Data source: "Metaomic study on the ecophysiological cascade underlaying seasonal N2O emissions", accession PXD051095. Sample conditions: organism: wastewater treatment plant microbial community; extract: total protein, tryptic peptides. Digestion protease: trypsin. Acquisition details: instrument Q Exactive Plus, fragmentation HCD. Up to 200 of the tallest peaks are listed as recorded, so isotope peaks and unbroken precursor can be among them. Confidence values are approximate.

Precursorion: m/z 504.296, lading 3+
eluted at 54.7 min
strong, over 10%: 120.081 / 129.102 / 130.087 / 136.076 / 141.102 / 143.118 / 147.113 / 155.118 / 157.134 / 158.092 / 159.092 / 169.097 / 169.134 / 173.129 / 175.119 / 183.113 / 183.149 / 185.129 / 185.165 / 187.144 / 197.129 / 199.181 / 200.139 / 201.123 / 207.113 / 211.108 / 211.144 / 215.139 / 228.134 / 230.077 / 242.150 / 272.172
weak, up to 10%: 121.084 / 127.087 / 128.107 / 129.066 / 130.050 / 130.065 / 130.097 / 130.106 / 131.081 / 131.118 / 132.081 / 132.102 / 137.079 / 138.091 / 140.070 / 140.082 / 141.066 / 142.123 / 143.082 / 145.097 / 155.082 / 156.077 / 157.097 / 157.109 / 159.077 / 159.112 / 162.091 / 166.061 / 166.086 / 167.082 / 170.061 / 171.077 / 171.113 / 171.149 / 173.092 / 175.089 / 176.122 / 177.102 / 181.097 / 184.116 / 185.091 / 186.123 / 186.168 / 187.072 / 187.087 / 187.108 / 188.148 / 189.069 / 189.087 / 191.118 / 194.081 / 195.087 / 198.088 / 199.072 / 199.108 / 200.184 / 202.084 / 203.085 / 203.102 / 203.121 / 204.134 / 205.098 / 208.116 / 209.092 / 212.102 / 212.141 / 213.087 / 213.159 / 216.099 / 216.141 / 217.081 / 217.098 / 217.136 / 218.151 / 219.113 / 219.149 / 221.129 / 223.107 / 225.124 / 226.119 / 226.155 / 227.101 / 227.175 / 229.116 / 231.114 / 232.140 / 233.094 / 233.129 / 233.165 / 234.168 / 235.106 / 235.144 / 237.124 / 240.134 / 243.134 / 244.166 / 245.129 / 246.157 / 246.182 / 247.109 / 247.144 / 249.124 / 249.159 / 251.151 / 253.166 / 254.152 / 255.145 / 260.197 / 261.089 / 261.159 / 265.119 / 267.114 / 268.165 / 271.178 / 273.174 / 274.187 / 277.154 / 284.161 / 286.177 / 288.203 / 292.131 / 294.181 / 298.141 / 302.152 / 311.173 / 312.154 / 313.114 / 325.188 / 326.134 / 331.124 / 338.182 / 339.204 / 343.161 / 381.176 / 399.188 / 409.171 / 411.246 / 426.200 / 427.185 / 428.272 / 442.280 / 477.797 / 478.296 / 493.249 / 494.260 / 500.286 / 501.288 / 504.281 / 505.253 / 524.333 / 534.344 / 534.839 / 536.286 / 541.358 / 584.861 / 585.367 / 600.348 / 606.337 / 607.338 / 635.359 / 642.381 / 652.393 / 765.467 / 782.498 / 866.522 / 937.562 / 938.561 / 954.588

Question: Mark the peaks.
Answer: y1-H2O at 157.11; y1-NH3 at 158.09; y1 at 175.12; y1 M+1 at 176.12; a2 at 200.14; b2-NH3 at 211.11; b2 at 228.13; y2-NH3 at 255.15; y2 at 272.17; y2 M+1 at 273.17; b3-NH3 at 326.13; b3 at 343.16; y3-NH3 at 411.25; b4-H2O at 426.20; b4-NH3 at 427.19; y3 at 428.27; y7++ at 442.28; y8++ at 477.80; y8++ M+1 at 478.30; y4-NH3 at 524.33; y4 at 541.36; y10++ at 584.86; y10++ M+1 at 585.37; y11++ at 642.38; y5-NH3 at 652.39; y6-NH3 at 765.47; y6 at 782.50; y7-NH3 at 866.52; y8-NH3 at 937.56; y8-NH3 M+1 at 938.56; y8 at 954.59

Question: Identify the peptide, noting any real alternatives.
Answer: LNDTIATLQIRPR
Conf.: almost certain

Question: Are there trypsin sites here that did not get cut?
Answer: Count: 0.